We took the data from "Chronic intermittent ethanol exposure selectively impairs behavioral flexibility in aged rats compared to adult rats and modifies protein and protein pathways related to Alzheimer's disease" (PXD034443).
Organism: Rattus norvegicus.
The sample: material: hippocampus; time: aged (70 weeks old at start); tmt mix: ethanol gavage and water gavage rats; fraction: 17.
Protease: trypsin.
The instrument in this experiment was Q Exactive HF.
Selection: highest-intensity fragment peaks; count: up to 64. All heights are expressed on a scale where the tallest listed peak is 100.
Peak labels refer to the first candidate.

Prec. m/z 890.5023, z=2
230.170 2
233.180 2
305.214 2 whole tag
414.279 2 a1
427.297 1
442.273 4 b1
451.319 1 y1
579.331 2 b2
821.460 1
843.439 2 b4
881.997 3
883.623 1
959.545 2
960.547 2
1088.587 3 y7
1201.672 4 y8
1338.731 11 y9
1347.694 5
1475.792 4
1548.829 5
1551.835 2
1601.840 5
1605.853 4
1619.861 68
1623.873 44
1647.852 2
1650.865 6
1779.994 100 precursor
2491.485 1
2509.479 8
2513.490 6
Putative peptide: (+304.21)-HHLEALQSSK(+304.21) and a sodium ion in place of a proton (+21.982 Da), position not fixed by the fragments - 0.40 / none of these - 0.60
Neutral mass: 1778.990 Da